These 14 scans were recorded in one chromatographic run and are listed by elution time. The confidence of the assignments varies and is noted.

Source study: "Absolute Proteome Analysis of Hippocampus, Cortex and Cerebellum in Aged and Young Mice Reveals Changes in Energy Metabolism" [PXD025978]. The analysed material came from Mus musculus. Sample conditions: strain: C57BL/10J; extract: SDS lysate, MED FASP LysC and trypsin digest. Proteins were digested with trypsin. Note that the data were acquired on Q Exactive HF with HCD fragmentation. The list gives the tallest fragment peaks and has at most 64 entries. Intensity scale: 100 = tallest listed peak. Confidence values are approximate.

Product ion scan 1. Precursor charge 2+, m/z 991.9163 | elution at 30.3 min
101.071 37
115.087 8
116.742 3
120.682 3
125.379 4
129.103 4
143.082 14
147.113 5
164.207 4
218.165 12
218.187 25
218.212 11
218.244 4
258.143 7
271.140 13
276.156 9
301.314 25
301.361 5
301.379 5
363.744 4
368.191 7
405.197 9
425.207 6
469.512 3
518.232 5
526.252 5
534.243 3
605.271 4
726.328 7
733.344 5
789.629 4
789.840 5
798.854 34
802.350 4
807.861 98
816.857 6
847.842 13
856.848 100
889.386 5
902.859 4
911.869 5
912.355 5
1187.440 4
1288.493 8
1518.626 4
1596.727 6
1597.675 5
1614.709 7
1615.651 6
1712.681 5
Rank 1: AAQPPTETAESS[Phospho]QAEEEK (0.65); AAQPPTETAES[Phospho]SQAEEEK (0.35)
Same sequence; the site is what is uncertain.
Precursor neutral mass: 1981.818 Da
What each peak is for the first candidate: y15^2+ at 856.848; y15-H3PO4^2+ at 807.861; Q immonium at 101.071; b2 at 143.082; b3 at 271.140; y15-H2O^2+ at 847.842; y2 at 276.156; y3 at 405.197; y11 at 1288.493; a2 at 115.087; b4 at 368.191; y15-H3PO4 at 1614.709; y2-H2O at 258.143; y14 at 1615.651; y8-H3PO4 at 889.386; PPTET internal at 526.252; y16-H2O^2+ at 911.869; y1 at 147.113; y15 at 1712.681; y6 at 733.344; y16-NH3^2+ at 912.355; y10 at 1187.440; y5 at 605.271; y1-H2O at 129.103; y7-H3PO4 at 802.350; y4 at 534.243

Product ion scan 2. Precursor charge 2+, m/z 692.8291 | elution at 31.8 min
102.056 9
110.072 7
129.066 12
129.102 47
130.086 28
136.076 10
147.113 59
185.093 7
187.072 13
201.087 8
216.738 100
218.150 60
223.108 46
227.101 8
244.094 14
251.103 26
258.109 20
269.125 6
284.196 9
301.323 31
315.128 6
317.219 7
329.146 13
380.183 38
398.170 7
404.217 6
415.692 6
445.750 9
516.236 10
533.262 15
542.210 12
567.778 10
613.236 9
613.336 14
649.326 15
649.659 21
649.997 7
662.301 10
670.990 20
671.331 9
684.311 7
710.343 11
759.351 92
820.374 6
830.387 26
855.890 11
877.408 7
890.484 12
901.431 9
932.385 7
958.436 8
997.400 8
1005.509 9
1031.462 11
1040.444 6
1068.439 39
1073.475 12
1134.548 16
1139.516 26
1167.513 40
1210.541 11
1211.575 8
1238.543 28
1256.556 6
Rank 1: SYEDMGRSAAVAK (0.99)
Modifications: none | Calculated mass: 1383.6453 Da | Bonds covered: 8 of 12 | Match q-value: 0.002 | Precursor neutral mass: 1383.644 Da
What each peak is: y2 at 218.150; y1 at 147.113; y1-H2O at 129.102; a2 at 223.108; b11 at 1167.513; b10 at 1068.439; b12 at 1238.543; y1-NH3 at 130.086; b2 at 251.103; a11 at 1139.516; y11 at 1134.548; y12^2+ at 649.326; y9 at 890.484; y11^2+ at 567.778; Y immonium at 136.076; y9^2+ at 445.750; y10 at 1005.509; E immonium at 102.056; b9 at 997.400; p-NH3^2+ at 684.311; y3 at 317.219; a10 at 1040.444

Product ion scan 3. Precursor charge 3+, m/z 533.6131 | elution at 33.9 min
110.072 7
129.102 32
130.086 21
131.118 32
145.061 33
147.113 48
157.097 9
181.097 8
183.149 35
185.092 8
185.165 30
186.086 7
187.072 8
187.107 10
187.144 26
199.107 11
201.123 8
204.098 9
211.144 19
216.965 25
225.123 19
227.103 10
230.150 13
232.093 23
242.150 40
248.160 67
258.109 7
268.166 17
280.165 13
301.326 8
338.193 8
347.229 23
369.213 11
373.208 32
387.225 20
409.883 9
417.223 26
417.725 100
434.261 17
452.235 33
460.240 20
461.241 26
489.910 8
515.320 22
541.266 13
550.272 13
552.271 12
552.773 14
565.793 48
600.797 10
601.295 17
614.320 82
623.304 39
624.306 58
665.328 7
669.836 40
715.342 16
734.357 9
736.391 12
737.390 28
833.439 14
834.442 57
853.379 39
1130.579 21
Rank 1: LQEPPASSVREAADK isolated at M+1 (0.80)
Precursor neutral mass: 1597.817 Da (M+1 peak)
What each peak is: y12^2+ at 614.320; y1 at 147.113; y11^2+ at 565.793; b2 at 242.150; y13-H2O^2+ at 669.836; y1-H2O at 129.102; y1-NH3 at 130.086; y11 at 1130.579; b2-NH3 at 225.123; y12^3+ at 409.883; y14-NH3^2+ at 734.357; AAD internal at 258.109

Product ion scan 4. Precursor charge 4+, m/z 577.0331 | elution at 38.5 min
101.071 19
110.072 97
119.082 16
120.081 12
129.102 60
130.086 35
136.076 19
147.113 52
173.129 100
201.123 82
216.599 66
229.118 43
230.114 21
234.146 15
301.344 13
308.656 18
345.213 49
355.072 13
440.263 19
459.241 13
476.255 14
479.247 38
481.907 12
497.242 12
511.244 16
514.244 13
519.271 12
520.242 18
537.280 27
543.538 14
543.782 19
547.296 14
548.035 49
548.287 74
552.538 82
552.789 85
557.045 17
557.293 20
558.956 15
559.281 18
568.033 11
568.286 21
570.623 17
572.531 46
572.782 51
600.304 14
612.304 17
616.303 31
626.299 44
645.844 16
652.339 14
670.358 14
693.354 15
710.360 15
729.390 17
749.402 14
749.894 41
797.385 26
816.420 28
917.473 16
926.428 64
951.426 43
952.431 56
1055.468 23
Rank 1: T[Phospho]RSLPDRTPFHTSLHSGTSK (0.55); TRS[Phospho]LPDRTPFHTSLHSGTSK (0.30); TRSLPDRT[Phospho]PFHTSLHSGTSK (0.10)
Same sequence; the site is what is uncertain.
Precursor neutral mass: 2304.103 Da
What each peak is for the first candidate: H immonium at 110.072; p-H3PO4^4+ 13C at 552.789; p-H3PO4^4+ at 552.538; y1-H2O at 129.102; y1 at 147.113; p-NH3^4+ at 572.782; p-H2O^4+ at 572.531; b10^2+ at 626.299; y5 at 479.247; y1-NH3 at 130.086; y6 at 616.303; y8 at 816.420; b4-H3PO4 at 440.263; y6^2+ at 308.656; y7 at 729.390; b11-H3PO4^2+ at 645.844; y9 at 917.473; y2 at 234.146; b6-H3PO4 at 652.339; y9^2+ at 459.241; F immonium at 120.081; b12^3+ at 497.242; y14^3+ at 519.271

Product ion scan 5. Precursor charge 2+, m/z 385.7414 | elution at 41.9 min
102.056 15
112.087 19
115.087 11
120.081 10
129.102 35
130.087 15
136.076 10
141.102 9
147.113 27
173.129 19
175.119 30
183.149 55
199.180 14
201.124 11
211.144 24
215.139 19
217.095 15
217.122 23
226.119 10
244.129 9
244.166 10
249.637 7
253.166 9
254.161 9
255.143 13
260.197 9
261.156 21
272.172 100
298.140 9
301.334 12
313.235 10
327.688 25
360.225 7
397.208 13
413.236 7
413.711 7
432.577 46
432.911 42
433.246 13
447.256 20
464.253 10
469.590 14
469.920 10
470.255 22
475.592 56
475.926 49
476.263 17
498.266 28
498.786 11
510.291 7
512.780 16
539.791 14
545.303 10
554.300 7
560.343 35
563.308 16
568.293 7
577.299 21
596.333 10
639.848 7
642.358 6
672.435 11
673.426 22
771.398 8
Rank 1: PLLSVNK (0.95)
Modifications: none | Calculated mass: 769.4698 Da | Bonds covered: 6 of 6 | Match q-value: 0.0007 | Precursor neutral mass: 769.468 Da
What each peak is: a2 at 183.149; y5 at 560.343; y1-H2O at 129.102; y1 at 147.113; b2 at 211.144; y6 at 673.426; y2 at 261.156; y4 at 447.256; y1-NH3 at 130.087; y2-NH3 at 244.129; y3 at 360.225

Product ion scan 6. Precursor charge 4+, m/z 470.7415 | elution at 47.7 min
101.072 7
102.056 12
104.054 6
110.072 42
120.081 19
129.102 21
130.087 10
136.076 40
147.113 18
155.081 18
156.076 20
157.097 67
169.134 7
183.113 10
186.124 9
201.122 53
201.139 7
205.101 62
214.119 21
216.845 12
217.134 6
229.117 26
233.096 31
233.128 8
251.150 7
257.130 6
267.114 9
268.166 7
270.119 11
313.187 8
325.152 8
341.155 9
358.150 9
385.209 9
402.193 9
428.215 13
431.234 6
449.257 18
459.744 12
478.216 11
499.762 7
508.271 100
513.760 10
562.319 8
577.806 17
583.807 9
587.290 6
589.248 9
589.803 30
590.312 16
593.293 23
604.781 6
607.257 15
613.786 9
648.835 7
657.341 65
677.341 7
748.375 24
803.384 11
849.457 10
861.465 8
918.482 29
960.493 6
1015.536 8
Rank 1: VEVNVIHTANPVEHANH (0.99)
Modifications: none | Calculated mass: 1878.9337 Da | Bonds covered: 8 of 16 | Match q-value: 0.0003 | Precursor neutral mass: 1878.937 Da
What each peak is: a2 at 201.122; H immonium at 110.072; b2 at 229.117; y1 at 156.076; y5 at 607.257; E immonium at 102.056; y4 at 478.216; y7 at 803.384; y2 at 270.119; y5-H2O at 589.248; y3 at 341.155; y7^2+ at 402.193; y11^2+ at 613.786; VNV internal at 313.187; y11-H2O^2+ at 604.781

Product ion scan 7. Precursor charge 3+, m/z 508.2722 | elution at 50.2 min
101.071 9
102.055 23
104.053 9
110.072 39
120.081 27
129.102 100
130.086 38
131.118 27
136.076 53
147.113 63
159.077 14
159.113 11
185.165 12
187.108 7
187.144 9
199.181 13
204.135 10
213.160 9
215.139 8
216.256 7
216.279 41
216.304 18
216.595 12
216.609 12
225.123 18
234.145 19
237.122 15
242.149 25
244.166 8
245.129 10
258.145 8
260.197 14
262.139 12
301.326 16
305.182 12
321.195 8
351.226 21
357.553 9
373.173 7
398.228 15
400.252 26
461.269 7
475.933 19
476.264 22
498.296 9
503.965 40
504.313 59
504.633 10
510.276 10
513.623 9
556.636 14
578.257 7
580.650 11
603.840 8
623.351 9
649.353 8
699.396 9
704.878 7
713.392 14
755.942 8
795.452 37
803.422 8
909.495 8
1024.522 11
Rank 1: IQTGVDNPGHPFIK (0.99)
Modifications: none | Calculated mass: 1521.7940 Da | Bonds covered: 9 of 13 | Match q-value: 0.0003 | Precursor neutral mass: 1521.795 Da
What each peak is: y1-H2O at 129.102; y1 at 147.113; y4 at 504.313; H immonium at 110.072; y1-NH3 at 130.086; y7 at 795.452; F immonium at 120.081; b2 at 242.149; b2-NH3 at 225.123; y7^2+ at 398.228; y2 at 260.197; y9 at 1024.522; y3^2+ at 204.135; Q immonium at 101.071; y8 at 909.495; y5^2+ at 321.195; TGV internal at 258.145; TGVD internal at 373.173

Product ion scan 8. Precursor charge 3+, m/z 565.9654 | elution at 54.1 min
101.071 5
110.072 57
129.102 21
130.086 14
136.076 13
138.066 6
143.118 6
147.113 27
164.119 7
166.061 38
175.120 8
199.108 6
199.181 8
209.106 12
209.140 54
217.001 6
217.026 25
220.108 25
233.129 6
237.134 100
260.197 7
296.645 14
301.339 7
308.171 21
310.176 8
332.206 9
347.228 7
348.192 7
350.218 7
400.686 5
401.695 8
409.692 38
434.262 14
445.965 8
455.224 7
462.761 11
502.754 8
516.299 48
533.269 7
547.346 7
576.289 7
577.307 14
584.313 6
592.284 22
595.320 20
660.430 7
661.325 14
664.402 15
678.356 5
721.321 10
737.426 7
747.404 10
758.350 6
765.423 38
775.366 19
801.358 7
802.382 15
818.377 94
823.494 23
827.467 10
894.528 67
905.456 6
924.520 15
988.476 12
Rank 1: HVLSGTLGIPEH[Oxidation]TYR (0.40)
Precursor neutral mass: 1694.874 Da
What each peak is: b2 at 237.134; y6 at 818.377; H immonium at 110.072; a2 at 209.140; b8 at 765.423; y6^2+ at 409.692; y4 at 592.284; b6 at 595.320; b6-H2O at 577.307; y4^2+ at 296.645; Y immonium at 136.076; y8 at 988.476; y5 at 721.321; b3-H2O at 332.206; y1 at 175.120; b3 at 350.218; a8 at 737.426; y6-NH3 at 801.358; y6-H2O^2+ at 400.686

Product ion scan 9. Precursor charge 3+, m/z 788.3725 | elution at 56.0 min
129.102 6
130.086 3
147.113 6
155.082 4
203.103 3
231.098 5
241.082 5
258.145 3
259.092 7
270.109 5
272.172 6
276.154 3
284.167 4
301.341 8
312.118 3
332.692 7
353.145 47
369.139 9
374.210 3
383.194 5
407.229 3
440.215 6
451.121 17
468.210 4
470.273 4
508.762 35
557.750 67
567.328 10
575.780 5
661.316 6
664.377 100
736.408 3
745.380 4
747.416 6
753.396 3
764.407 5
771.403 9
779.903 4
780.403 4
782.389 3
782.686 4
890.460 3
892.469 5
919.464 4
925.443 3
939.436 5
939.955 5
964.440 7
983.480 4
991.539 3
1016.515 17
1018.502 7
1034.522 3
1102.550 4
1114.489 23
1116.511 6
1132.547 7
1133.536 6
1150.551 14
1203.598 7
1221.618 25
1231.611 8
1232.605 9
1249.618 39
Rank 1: EEAGVPRGEGPAVPGDT[Phospho]PPPTPR (0.99)
Modifications: phosphorylation on T17 | Calculated mass: 2362.0955 Da | Bonds covered: 8 of 22 | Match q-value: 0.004 | Precursor neutral mass: 2362.096 Da
What each peak is: y6 at 664.377; y10^2+ at 557.750; b13 at 1249.618; y10-H3PO4^2+ at 508.762; a13 at 1221.618; y10 at 1114.489; y10-H3PO4 at 1016.515; PGDT[Phospho] internal at 451.121; b12 at 1150.551; y5 at 567.328; b13-NH3 at 1232.605; b4-H2O at 369.139; b13-H2O at 1231.611; b12-H2O at 1132.547; b10-H2O at 964.440; b2 at 259.092; y6^2+ at 332.692; b12-NH3 at 1133.536; y7-H3PO4 at 747.416; y2 at 272.172; a2 at 231.098; b2-H2O at 241.082; b12^2+ at 575.780; PGD internal at 270.109; b5-H2O at 468.210; y4 at 470.273; GP internal at 155.082; y9-H3PO4 at 919.464; y5^2+ at 284.167; y7-H3PO4^2+ at 374.210; b3-H2O at 312.118; y18-H3PO4^2+ at 890.460; b9 at 925.443

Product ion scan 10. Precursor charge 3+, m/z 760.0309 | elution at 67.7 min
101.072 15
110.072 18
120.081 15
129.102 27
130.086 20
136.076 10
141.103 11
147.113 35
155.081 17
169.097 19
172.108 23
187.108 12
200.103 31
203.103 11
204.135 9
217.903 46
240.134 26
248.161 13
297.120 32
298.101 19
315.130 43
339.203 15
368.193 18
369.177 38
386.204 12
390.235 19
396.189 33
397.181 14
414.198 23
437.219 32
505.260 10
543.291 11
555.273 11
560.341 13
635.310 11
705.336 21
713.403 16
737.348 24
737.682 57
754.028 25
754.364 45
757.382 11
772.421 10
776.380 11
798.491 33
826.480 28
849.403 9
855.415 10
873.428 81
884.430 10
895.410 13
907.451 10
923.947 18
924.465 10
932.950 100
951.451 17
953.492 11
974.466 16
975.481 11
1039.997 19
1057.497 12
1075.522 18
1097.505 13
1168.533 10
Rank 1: none found
Precursor neutral mass: 2277.071 Da

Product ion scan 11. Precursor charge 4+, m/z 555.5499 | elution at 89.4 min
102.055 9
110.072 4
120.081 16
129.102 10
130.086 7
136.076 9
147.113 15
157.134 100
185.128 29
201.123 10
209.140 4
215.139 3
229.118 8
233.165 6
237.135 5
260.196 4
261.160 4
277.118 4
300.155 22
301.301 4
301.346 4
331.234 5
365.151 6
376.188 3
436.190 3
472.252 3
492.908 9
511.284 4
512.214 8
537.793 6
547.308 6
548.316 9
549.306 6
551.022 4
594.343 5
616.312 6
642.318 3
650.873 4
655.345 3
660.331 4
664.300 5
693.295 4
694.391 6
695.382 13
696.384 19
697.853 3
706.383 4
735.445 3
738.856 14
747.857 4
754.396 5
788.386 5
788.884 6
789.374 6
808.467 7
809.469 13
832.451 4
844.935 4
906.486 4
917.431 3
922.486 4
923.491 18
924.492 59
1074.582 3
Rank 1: SRVESTEQLIEIASRELEK isolated at M+2 (0.90)
Modifications: none | Calculated mass: 2216.1648 Da | Bonds covered: 7 of 18 | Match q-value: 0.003 | Precursor neutral mass: 2218.170 Da (M+2 peak)
What each peak is: y1 at 147.113; y1-H2O at 129.102; E immonium at 102.055; y1-NH3 at 130.086; b7 at 789.374; y9^2+ at 537.793; y11^2+ at 650.873; b6 at 660.331; y7 at 832.451; y9 at 1074.582; b6-H2O at 642.318; b4 at 472.252; b8 at 917.431

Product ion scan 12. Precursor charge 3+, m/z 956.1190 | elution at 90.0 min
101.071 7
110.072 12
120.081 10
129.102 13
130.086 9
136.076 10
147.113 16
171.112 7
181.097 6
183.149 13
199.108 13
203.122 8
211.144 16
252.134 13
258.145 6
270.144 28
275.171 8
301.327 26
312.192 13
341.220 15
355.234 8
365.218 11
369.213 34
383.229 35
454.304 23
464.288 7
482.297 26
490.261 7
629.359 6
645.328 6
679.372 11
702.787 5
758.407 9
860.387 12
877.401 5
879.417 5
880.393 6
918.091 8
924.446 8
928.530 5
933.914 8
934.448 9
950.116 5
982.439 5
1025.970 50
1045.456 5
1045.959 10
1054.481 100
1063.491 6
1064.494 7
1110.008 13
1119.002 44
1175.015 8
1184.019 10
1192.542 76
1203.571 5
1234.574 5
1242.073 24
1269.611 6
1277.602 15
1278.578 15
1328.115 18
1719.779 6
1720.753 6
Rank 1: LPTAVFEGPSFGYTEQSARSCFSQQK isolated at M+1 (0.99)
Modifications: none | Calculated mass: 2864.3439 Da | Bonds covered: 14 of 25 | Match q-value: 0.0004 | Precursor neutral mass: 2865.335 Da (M+1 peak)
What each peak is: y19^2+ at 1054.481; y21^2+ at 1192.542; y18^2+ at 1025.970; y20^2+ at 1119.002; b4 at 383.229; PTAV internal at 369.213; PTA internal at 270.144; b5 at 482.297; y22^2+ at 1242.073; a5 at 454.304; y24^2+ at 1328.115; b2 at 211.144; y1 at 147.113; y23^2+ at 1277.602; a2 at 183.149; y1-H2O at 129.102; y20-H2O^2+ at 1110.008; b3 at 312.192; PT internal at 199.108; PTA-H2O internal at 252.134; y15^2+ at 860.387; b4-H2O at 365.218; Y immonium at 136.076; y21-NH3^2+ at 1184.019; F immonium at 120.081; y19-NH3^2+ at 1045.959; b7 at 758.407; y1-NH3 at 130.086; y16^2+ at 933.914; y25^3+ at 918.091; a4 at 355.234; y2 at 275.171; AV internal at 171.112; y4 at 490.261; Q immonium at 101.071; b5-H2O at 464.288; PT-H2O internal at 181.097; PTAVFE internal at 645.328; y15 at 1719.779; y2-NH3 at 258.145; y11 at 1269.611; b6 at 629.359; p-NH3^3+ at 950.116

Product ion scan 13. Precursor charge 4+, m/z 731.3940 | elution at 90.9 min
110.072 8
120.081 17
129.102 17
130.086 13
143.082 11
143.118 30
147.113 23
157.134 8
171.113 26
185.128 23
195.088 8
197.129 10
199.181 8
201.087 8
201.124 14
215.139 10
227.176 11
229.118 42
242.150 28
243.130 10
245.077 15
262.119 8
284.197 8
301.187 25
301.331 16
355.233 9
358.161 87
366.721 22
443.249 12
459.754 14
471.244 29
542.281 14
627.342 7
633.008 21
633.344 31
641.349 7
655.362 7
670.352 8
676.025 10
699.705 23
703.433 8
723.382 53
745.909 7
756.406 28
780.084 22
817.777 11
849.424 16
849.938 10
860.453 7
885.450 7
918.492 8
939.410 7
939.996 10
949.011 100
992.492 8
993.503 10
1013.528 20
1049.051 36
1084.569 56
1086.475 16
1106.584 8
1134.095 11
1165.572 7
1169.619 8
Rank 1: LDEILAVAAEPTLRPDIADADSRAATVK isolated at M+1 (0.90)
Modifications: none | Calculated mass: 2920.5506 Da | Bonds covered: 12 of 27 | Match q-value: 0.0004 | Precursor neutral mass: 2921.547 Da (M+1 peak)
What each peak is: y18^2+ at 949.011; b3 at 358.161; y21^2+ at 1084.569; y21^3+ at 723.382; b2 at 229.118; y20^2+ at 1049.051; y18^3+ 13C at 633.344; AV-CO internal at 143.118; b4 at 471.244; y22^3+ at 756.406; AVA internal at 242.150; AV internal at 171.113; y1 at 147.113; LA internal at 185.128; y20^3+ at 699.705; y7^2+ at 366.721; y23^3+ at 780.084; y18^3+ at 633.008; y19^2+ at 1013.528; y1-H2O at 129.102; DE internal at 245.077; y9^2+ at 459.754; a2 at 201.124; y1-NH3 at 130.086; a4 at 443.249; y22^2+ at 1134.095; AA internal at 143.082; y24^3+ at 817.777; IL internal at 227.176; TL internal at 215.139; y18-H2O^2+ at 939.996; y19^3+ at 676.025; TL-H2O internal at 197.129; LAVA internal at 355.233; LAV internal at 284.197; AE internal at 201.087; LA-CO internal at 157.134; y9 at 918.492; y23^2+ at 1169.619; IL-CO internal at 199.181; b6 at 655.362

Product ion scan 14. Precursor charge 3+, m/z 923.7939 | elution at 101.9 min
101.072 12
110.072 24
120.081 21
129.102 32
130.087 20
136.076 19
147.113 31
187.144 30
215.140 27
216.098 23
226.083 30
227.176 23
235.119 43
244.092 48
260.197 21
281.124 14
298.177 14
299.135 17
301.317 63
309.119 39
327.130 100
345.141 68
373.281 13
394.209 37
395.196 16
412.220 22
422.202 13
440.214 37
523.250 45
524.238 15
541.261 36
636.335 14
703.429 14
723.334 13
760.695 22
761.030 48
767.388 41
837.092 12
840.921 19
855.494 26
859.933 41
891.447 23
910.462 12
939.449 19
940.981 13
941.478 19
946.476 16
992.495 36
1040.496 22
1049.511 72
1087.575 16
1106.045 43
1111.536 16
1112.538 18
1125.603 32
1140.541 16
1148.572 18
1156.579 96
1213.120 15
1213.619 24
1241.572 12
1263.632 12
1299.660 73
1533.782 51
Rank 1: ENTITINCVTFPHPDTMPEQQLLK (0.99)
Modifications: none | Calculated mass: 2768.3513 Da | Bonds covered: 16 of 23 | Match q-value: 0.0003 | Precursor neutral mass: 2768.360 Da
What each peak is: b3-H2O at 327.130; y20^2+ at 1156.579; y11 at 1299.660; y18^2+ at 1049.511; b3 at 345.141; y13 at 1533.782; b2 at 244.092; PH internal at 235.119; y19^2+ at 1106.045; y13^2+ at 767.388; b4-H2O at 440.214; b5-H2O at 541.261; y17^2+ at 992.495; y1-H2O at 129.102; y1 at 147.113; y3^2+ at 187.144; b2-H2O at 226.083; TI internal at 215.140; y7 at 855.494; y21^2+ 13C at 1213.619; H immonium at 110.072; y15^2+ at 891.447; LL internal at 227.176; a2 at 216.098; y18-H2O^2+ at 1040.496; y2 at 260.197; F immonium at 120.081; y1-NH3 at 130.087; y16^2+ 13C at 941.478; y14^2+ at 840.921; y9 at 1087.575; y21^2+ at 1213.120; y3 at 373.281; y16^2+ at 940.981; y22^2+ at 1263.632; Q immonium at 101.072